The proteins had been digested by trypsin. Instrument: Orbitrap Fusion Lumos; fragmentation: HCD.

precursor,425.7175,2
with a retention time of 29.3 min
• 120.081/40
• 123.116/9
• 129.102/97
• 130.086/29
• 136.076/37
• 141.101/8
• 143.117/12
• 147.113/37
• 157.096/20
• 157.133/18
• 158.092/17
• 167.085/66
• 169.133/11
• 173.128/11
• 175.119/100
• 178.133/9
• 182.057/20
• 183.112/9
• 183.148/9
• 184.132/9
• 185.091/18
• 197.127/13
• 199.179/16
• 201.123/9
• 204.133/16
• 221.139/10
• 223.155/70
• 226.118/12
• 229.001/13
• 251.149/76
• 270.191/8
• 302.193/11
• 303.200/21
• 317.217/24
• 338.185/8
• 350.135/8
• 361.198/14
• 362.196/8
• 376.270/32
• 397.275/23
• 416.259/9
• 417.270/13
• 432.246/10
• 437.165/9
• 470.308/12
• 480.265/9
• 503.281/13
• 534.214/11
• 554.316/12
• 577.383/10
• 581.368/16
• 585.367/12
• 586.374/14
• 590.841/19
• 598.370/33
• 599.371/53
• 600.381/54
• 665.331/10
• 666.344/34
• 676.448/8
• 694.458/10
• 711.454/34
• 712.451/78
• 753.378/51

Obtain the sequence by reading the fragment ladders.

The precursor's neutral mass is 849.420 Da, given m/z 425.7175 and charge 2+.

y series, C-terminal end first, starting from the mass of water plus a proton (19.018):
y1 147.113: +128.095 = K
y2 204.133: +57.020 = G
y3 317.217: +113.084 = L/I
y4 432.246: +115.029 = D
y5 503.281: +71.035 = A
y6 666.344: +163.063 = Y
y7 753.378: +87.034 = S
Last y ion to whole peptide (MH+): 97.05 = P

b ions, from the N-terminus, starting at a proton (1.007):
b2 185.091: +184.084 = tentatively P + S, order unknown
b ion 534.214: +349.123 = tentatively W + Y, order unknown
End of the b ladder to MH+ - H2O: 298.20 = an unresolved gap

Answer: the peptide is PSYADLGK, with calculated mass 849.423 Da. Caveat: nothing in these steps tells L from I.

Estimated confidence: almost certain
Annotated peaks:
y1-H2O: 129.102
y1-NH3: 130.086
imm. Y: 136.076
y1: 147.113
a2: 157.096
b2: 185.091
y2: 204.133
y3: 317.217
y4: 432.246
y5: 503.281
b5: 534.214
y6: 666.344
y7: 753.378